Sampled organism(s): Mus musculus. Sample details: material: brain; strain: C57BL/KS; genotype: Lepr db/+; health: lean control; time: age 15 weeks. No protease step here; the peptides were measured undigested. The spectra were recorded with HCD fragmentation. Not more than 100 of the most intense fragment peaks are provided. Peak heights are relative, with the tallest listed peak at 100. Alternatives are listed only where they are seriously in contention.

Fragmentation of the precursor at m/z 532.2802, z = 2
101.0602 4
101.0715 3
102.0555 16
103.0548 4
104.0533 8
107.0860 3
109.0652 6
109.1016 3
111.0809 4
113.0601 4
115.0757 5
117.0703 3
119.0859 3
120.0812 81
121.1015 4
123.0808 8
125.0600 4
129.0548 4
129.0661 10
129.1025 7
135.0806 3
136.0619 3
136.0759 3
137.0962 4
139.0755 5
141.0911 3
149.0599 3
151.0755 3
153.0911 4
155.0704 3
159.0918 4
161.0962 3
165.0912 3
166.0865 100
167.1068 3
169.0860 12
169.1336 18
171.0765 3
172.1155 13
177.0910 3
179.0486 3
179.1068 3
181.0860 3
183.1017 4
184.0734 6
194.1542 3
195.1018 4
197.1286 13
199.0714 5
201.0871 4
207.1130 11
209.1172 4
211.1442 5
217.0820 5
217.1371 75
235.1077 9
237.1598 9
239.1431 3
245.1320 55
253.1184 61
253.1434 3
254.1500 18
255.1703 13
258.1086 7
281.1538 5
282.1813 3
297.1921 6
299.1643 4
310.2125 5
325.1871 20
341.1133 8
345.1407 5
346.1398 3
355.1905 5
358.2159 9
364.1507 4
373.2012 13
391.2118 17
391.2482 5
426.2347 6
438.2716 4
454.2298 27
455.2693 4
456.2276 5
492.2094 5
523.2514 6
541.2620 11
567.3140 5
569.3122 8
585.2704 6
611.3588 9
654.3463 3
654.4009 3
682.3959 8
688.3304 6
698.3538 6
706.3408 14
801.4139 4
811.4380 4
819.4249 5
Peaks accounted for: 101.0715 is internal GA-CO, 102.0555 is Imm-E, 104.0533 is Imm-M, 120.0812 is Imm-F, 129.0661 is internal GA, 166.0865 is y1, 169.1336 is internal PV-CO, 197.1286 is internal PV, 199.0714 is internal ES-H2O, 201.0871 is internal AE, 211.1442 is internal LP, 217.0820 is internal ES, 217.1371 is a2, 235.1077 is y2-H2O, 245.1320 is b2, 253.1184 is y2, 254.1500 is internal PVG, 258.1086 is internal GAE, 310.2125 is internal LPV, 325.1871 is internal PVGA, 345.1407 is internal GAES, 358.2159 is b3, 364.1507 is y3-H2O, 454.2298 is internal PVGAE, 455.2693 is b4, 492.2094 is y5-H2O, 541.2620 is internal PVGAES, 611.3588 is b6, 654.4009 is a7, 682.3959 is b7, 688.3304 is y7-H2O, 706.3408 is y7, 801.4139 is y8-H2O, 811.4380 is b8, 819.4249 is y8
Leading candidate: MILPVGAESF [0.99]
Calculated mass: 1062.5420 Da; Matched intensity: 66%; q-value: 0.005; Organism: Mus musculus; Order not fixed by the main ion series: M1-I2, V5-G6